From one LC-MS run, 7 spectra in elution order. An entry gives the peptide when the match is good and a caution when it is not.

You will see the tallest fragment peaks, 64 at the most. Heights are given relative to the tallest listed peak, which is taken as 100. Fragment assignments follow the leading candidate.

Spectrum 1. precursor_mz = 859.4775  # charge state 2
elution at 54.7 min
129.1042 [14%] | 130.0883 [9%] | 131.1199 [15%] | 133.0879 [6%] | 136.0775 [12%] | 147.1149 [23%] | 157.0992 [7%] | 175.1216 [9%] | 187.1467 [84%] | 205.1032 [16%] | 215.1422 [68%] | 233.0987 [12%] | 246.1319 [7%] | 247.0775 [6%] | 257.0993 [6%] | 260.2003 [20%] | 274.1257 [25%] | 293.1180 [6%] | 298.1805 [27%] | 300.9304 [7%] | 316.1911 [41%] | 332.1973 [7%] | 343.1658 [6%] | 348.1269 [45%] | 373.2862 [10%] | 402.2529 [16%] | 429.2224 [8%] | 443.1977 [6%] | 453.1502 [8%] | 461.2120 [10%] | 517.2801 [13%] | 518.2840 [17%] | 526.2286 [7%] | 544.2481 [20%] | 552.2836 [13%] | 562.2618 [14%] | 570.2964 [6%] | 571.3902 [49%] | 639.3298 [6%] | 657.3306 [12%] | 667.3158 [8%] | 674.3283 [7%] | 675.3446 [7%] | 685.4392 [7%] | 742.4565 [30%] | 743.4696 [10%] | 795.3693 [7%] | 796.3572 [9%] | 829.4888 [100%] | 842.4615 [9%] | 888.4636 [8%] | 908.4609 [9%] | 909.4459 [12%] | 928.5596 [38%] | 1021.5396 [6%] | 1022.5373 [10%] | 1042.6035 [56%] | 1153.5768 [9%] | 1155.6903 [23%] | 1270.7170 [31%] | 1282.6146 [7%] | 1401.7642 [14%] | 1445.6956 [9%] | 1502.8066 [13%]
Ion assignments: 147.11: y1 +K | 260.20: y2 +L | 373.29: y3 +L | 571.39: y5 +PT | 685.44: y6 +N | 742.46: y7 +G | 829.49: y8 +S | 928.56: y9 +V | 1042.60: y10 +N | 1155.69: y11 +L | 1270.72: y12 +D | 1401.76: y13 +M | 1502.81: y14 +T | 215.14: b2 +TL | 316.19: b3 +T | 562.26: b5 +MD | 675.34: b6 +L | 888.46: b8 +NV | 129.10: y1-H2O | 130.09: y1-NH3 | 298.18: b3-H2O | 429.22: b4-H2O | 544.25: b5-H2O | 657.33: b6-H2O | 187.15: a2 | 205.10: int. TM-CO | 233.10: int. TM | 247.08: int. MD | 343.17: int. DLN | 348.13: int. TMD | 461.21: int. LTMD
Possible identities:
1) TLTMDLNVSGNPTLLK selected as M+1, secure
Mods: none; Stretches of unproven order: T1-L2, P12-T13

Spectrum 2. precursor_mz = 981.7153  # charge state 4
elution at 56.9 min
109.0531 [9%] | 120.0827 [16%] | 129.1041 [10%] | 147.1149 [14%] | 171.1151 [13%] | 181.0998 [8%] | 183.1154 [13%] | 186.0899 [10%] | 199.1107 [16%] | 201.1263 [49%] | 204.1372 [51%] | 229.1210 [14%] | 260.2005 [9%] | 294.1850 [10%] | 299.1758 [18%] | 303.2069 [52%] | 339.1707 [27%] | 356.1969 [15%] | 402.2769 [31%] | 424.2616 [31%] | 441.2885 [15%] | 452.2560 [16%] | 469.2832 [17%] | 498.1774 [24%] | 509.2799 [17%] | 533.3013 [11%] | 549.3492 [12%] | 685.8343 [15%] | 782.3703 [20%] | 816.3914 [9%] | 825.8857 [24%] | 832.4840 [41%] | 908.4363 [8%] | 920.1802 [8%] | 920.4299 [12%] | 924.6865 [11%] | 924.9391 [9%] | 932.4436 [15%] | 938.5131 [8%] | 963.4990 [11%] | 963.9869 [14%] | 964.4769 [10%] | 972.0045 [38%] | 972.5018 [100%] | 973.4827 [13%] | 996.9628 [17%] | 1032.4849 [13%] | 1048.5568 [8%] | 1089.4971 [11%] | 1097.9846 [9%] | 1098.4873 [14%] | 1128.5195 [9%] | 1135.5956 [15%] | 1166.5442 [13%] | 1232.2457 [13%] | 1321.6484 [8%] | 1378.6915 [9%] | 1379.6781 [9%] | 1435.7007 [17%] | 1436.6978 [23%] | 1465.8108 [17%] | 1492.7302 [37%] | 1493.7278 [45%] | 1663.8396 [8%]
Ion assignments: 147.11: y1 +K | 260.20: y2 +I | 533.30: y5 +GSE | 782.37: y13++ | 825.89: y14++ +S | 932.44: y16++ +NV | 996.96: y17++ +E | 1032.48: y18++ +A | 1089.50: y19++ +N | 1128.52: y30+++ | 1232.25: y33+++ +PTI | 229.12: b2 +EV | 129.10: y1-H2O | 201.13: a2 | 120.08: immonium F
Possible identities:
1) EVPTIGFIAHMDTADFNAENVSPQFHENYDGSEIK selected as M+1, probable
2) EVPTIGFIAHMDTADFN(deam)AENVSPQFHENYDGSEIK, outside chance
A deamidated peptide is hard to tell from a heavier isotope of the unmodified one.
Mods: none; Protein's organism: Carnobacterium divergens; Stretches of unproven order: E1-V2, P3-I5, G6-F16, N20-V21, P23-D30, G31-E33

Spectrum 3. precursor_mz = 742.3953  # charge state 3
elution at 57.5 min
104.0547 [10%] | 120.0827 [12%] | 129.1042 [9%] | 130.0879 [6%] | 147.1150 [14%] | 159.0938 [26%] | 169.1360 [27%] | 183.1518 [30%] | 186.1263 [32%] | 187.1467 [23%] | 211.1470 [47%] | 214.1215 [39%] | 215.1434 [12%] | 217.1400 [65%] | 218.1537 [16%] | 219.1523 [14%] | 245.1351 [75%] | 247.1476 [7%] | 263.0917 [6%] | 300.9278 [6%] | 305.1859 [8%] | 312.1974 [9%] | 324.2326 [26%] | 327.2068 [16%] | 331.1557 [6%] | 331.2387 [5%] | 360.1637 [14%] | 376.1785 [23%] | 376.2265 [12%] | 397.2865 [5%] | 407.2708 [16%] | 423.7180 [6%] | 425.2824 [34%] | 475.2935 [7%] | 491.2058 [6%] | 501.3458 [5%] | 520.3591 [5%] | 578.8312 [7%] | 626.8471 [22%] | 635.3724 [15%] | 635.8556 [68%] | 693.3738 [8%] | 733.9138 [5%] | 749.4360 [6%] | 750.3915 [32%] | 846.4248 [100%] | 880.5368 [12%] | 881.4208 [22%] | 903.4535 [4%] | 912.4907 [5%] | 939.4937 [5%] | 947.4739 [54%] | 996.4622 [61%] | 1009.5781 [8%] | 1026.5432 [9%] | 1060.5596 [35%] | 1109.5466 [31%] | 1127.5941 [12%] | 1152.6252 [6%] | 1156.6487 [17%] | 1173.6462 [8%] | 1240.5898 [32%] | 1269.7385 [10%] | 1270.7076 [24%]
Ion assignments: nothing assigned
Possible identities: unidentified

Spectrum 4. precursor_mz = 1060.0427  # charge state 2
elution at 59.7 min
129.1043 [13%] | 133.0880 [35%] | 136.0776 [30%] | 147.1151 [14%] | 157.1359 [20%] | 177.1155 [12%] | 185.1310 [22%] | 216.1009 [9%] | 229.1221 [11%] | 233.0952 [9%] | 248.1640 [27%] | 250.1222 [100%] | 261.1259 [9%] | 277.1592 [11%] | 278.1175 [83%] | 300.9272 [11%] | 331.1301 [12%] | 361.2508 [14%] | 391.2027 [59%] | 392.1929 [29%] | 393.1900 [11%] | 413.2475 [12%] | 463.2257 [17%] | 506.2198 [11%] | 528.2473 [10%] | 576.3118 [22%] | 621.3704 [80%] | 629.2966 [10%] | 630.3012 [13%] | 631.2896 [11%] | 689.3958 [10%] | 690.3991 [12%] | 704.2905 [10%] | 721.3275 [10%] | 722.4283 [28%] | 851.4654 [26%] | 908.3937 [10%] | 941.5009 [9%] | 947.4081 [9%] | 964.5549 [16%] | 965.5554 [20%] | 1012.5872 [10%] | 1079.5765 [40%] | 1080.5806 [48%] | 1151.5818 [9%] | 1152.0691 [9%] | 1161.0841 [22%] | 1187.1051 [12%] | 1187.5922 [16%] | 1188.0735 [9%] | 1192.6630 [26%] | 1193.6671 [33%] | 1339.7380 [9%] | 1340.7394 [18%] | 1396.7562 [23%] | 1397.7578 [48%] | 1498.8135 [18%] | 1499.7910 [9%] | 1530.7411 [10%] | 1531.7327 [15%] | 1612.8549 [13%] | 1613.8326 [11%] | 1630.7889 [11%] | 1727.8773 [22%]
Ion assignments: 147.12: y1 +K | 248.16: y2 +T | 361.25: y3 +L | 621.37: y5 +PY | 851.47: y7 +ET | 964.55: y8 +I | 1079.58: y9 +D | 1192.66: y10 +I | 1339.74: y11 +F | 1396.76: y12 +G | 278.12: b2 +NY | 391.20: b3 +L | 721.33: b6 +DNT | 129.10: y1-H2O | 908.39: b8-NH3 | 250.12: a2 | 216.10: int. NT | 229.12: int. LD | 261.13: int. PY | 277.16: int. YL | 331.13: int. DNT | 136.08: immonium Y | 965.56: y8 13C | 1080.58: y9 13C | 1193.67: y10 13C | 1340.74: y11 13C | 1397.76: y12 13C
Possible identities:
1) NYLDNTGFIDIETPYLTK selected as M+2, probable
2) NYLDN(deam)TGFIDIETPYLTK selected as M+1, outside chance
A deamidated peptide is hard to tell from a heavier isotope of the unmodified one.
Mods: none; Protein's organism: Carnobacterium divergens; Stretches of unproven order: N1-Y2, D4-T6, E12-T13, P14-Y15

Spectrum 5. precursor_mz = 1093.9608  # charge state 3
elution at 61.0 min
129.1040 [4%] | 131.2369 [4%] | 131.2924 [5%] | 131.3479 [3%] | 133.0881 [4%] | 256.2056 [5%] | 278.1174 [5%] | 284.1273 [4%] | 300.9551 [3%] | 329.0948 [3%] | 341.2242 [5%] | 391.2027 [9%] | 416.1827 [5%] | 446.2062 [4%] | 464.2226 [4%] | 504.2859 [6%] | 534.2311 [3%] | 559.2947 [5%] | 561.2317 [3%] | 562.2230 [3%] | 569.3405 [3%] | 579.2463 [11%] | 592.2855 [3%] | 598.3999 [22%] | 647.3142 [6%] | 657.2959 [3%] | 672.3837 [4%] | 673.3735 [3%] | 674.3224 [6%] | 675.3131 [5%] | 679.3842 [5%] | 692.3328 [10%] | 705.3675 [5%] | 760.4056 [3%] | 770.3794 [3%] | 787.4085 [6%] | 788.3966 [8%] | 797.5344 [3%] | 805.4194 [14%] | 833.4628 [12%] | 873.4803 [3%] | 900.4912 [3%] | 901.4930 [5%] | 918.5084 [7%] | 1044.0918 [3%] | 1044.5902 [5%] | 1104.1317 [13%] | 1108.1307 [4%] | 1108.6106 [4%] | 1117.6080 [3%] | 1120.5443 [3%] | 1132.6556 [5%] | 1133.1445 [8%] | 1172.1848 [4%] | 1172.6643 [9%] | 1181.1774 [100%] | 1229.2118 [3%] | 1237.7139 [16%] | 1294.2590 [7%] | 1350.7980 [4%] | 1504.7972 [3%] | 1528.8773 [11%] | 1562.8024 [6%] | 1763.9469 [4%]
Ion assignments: 598.40: y5 | 797.53: y7 +AK | 1528.88: y13 | 1104.13: y19++ | 1181.18: y21++ +PG | 1237.71: y22++ +L | 1294.26: y23++ +L | 1350.80: y24++ +L | 416.18: b4 | 579.25: b5 +Y | 692.33: b6 +L | 805.42: b7 +L | 918.51: b8 +L | 129.10: y1-H2O | 1172.66: y21-NH3++ | 284.13: b3-H2O | 562.22: b5-NH3 | 674.32: b6-H2O | 675.31: b6-NH3 | 787.41: b7-H2O | 788.40: b7-NH3 | 900.49: b8-H2O | 391.20: int. NYL | 464.22: int. SVNY | 504.29: int. NYLL | 679.38: int. PPNELK | 901.49: b8-H2O 13C
Possible identities:
1) DSVNYLLLPGPPNELKPMFLNEAKPLLQK selected as M+1, probable
Mods: none; Protein's organism: Carnobacterium divergens; Stretches of unproven order: D1-N4, P9-G10, P11-K16, P17-E22, A23-K24, P25-K29

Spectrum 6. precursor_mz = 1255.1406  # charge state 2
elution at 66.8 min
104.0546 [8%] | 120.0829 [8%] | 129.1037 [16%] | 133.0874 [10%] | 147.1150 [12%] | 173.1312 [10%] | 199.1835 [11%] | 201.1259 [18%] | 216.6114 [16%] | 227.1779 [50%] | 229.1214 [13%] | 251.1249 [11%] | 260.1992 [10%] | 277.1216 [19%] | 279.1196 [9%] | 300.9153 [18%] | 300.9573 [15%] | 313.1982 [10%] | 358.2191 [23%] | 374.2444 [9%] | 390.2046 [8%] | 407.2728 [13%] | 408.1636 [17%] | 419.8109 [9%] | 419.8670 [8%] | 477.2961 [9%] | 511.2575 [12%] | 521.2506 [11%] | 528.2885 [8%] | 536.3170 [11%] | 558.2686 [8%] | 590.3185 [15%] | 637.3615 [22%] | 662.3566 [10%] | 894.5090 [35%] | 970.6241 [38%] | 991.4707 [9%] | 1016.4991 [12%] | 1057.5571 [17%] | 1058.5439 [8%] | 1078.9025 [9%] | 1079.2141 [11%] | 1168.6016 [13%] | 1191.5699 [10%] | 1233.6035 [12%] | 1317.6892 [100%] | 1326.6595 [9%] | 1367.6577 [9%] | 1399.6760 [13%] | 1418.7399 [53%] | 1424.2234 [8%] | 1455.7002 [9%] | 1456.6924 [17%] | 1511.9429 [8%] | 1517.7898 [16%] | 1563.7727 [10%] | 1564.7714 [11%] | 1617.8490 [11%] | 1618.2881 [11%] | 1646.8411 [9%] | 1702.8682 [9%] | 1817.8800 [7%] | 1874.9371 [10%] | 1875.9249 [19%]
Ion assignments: 147.12: y1 +K | 260.20: y2 +L | 407.27: y3 +F | 536.32: y4 +E | 637.36: y5 +T | 894.51: y8 +GSI | 1057.56: y9 +Y | 1317.69: y11 +PY | 1418.74: y12 +T | 1517.79: y13 +V | 1702.87: y15 +GQ | 1817.88: y16 +N(deam) | 1874.94: y17 +G | 227.18: b2 +LL | 358.22: b3 +M | 991.47: b9 | 1191.57: b11 +VT | 129.10: y1-H2O | 199.18: a2 | 173.13: int. VT-CO | 201.13: int. VT | 251.12: int. MF-CO | 277.12: int. FE | 279.12: int. MF | 390.20: int. EFL | 408.16: int. MFE | 521.25: int. LMFE | 104.05: immonium M | 120.08: immonium F | 1875.92: y17 13C
Possible identities:
1) LLMFEGN(deam)GQVTPYYGSITEFLK selected as M+1, probable
2) LLMFEGNGQ(deam)VTPYYGSITEFLK selected as M+1, outside chance
Mods: deamidation on N7; Stretches of unproven order: F4-E5, G8-Q9, P12-Y13, G15-I17

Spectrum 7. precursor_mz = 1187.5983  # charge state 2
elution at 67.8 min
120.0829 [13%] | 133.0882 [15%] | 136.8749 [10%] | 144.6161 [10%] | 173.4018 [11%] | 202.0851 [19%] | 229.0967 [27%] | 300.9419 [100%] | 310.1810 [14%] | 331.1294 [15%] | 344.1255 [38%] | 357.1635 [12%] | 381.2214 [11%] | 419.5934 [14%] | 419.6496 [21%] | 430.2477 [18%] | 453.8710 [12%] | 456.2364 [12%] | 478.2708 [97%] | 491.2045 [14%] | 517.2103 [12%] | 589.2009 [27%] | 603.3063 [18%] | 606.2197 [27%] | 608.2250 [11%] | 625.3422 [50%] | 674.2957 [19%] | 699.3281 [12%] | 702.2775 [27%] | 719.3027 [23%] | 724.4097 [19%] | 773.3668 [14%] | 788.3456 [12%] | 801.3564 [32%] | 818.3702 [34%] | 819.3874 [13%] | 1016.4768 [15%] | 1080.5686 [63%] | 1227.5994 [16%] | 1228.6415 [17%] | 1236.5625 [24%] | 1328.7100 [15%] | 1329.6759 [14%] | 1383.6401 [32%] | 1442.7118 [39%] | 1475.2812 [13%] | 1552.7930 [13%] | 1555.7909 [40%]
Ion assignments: 310.18: y2 +YK | 381.22: y3 +A | 478.27: y4 +P | 625.34: y5 +F | 724.41: y6 +V | 1080.57: y9 +PMQ | 1227.60: y10 +F | 1328.71: y11 +T | 1442.71: y12 +N | 1555.79: y13 +I | 229.10: b2 +NN | 344.13: b3 +D | 606.22: b5 +FD | 719.30: b6 +L | 818.37: b7 +V | 589.20: b5-NH3 | 702.28: b6-NH3 | 801.36: b7-NH3 | 357.16: int. PMQ | 120.08: immonium F
Possible identities:
1) NNDFDLVINTFPMQVFPAYK selected as M+1, secure
Mods: none; Stretches of unproven order: F4-D5, P12-Q14, Y19-K20

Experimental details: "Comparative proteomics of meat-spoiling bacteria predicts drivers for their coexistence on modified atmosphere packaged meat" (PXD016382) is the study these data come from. Conditions of this sample: material: bacterial cells; medium: meat simulation medium; time: exponential growth phase. Proteins were subjected to digestion with trypsin. Measured on Q Exactive HF-X (HCD).